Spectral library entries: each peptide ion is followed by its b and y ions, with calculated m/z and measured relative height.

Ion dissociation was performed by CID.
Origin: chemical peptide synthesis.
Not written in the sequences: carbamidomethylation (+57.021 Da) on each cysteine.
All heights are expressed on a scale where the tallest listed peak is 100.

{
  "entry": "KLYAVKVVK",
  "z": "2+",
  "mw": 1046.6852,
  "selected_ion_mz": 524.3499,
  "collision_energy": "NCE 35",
  "mz": [806.513,919.598,460.302,901.587,643.450,242.186,345.250,403.760,451.297,473.345,575.355,476.287,572.413,802.519,246.181,405.250,703.450,401.763,288.181],
  "intensity": [100.0,80.0,50.0,34.0,18.0,12.0,12.0,12.0,12.0,12.0,12.0,10.0,10.0,10.0,8.0,8.0,8.0,6.0,4.0],
  "ann": ["y7","y8","y8++","b8","y6","b2","y3","y7++","b8++","y4","b5","b4","y5","b7","y2","b3","b6","b7++","b5++"]
}

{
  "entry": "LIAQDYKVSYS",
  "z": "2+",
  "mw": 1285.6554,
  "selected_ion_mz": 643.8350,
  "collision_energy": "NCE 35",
  "mz": [1060.495,1018.557,861.399,704.361,931.525,530.751,591.314,746.372,227.175,832.456,989.457,269.113,541.298,583.309,455.214,426.271,298.213,356.145,495.232,509.782,1181.620,587.293,466.266,1173.579],
  "intensity": [100.0,55.0,42.0,40.0,39.0,35.0,30.0,26.0,22.0,22.0,22.0,20.0,20.0,19.0,16.0,12.0,11.0,6.0,6.0,6.0,6.0,5.0,2.0,2.0],
  "ann": ["y9","b9","y7","b6","b8","y9++","b10++","y6","b2","b7","y8","y2","b5","y5","y4","b4","b3","y3","y8++","b9++","b10","y10++","b8++","y10"]
}

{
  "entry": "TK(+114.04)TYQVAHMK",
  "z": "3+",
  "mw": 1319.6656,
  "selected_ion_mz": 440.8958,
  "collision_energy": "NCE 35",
  "mz": [486.249,585.318,736.362,489.247,522.267,415.212,368.685,608.304,344.193,418.219,587.787,278.153,243.628,293.163,713.376,304.656,610.316,445.241,357.192,147.113,835.431,208.110,453.738,906.468],
  "intensity": [100.0,94.0,32.0,30.0,29.0,28.0,25.0,21.0,17.0,16.0,16.0,15.0,11.0,11.0,11.0,9.0,9.0,6.0,5.0,4.0,3.0,2.0,2.0,2.0],
  "ann": ["y4","y5","b5","y8++","b8++","y3","b5++","b4","b2","b6++","b9++","y2","y4++","y5++","y6","b4++","y9++","b3","y6++","y1","b6","y3++","b7++","b7"]
}

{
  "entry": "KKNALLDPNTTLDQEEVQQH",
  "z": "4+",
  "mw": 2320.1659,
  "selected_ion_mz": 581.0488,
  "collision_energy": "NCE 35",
  "mz": [655.377,561.297,905.963,776.920,604.311,637.334,511.262,640.305,598.835,841.441,712.891,412.194,769.348,680.020,475.596,555.361,392.240,506.720,518.282,721.331,897.406,722.706,783.472,440.766,955.497,449.207,320.656,334.726,284.135,497.788,563.262,256.135,385.177,548.311,731.698,668.445,880.525,1012.433,206.601,257.197,437.254,664.310,399.559,442.277,613.786,994.568],
  "intensity": [100.0,92.0,91.0,86.0,76.0,74.0,64.0,63.0,59.0,59.0,48.0,40.0,34.0,22.0,21.0,18.0,16.0,16.0,16.0,16.0,16.0,14.0,14.0,13.0,13.0,12.0,9.0,9.0,8.0,8.0,8.0,7.0,6.0,6.0,6.0,3.0,3.0,3.0,2.0,2.0,2.0,2.0,1.0,1.0,1.0,1.0],
  "ann": ["b12++","b15+++","b16++","b14++","b16+++","b17+++","y4","y5","b11++","b15++","b13++","y3","y6","b18+++","b13+++","b5","b7++","y8++","b14+++","y12++","y7","b19+++","b7","b8++","b17++","y7++","y5++","b6++","y2","b9++","y9++","y4++","y6++","b10++","y19+++","b6","b8","y8","y3++","b2","b12+++","y11++","b11+++","b4","y10++","b9"]
}

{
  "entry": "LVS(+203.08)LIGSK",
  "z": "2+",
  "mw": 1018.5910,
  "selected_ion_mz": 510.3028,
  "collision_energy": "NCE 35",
  "mz": [807.446,213.160,291.166,404.250,517.334,234.145,616.355,729.439,906.514,873.493],
  "intensity": [100.0,90.0,22.0,20.0,15.0,5.0,4.0,3.0,2.0,1.0],
  "ann": ["y6","b2","y3","y4","y5","y2","b4","b5","y7","b7"]
}

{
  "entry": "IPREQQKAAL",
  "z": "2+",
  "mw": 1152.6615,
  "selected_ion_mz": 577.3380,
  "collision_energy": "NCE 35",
  "mz": [511.791,476.272,520.796,440.754,752.405,880.500,496.288,624.346,402.271,367.245,472.270,530.330,951.537,274.176,943.532,1040.585],
  "intensity": [100.0,80.0,32.0,26.0,19.0,12.0,6.0,6.0,5.0,3.0,3.0,2.0,2.0,1.0,1.0,1.0],
  "ann": ["b9++","b8++","y9++","b7++","b6","b7","b4","b5","y4","b3","y8++","y5","b8","y3","y8","y9"]
}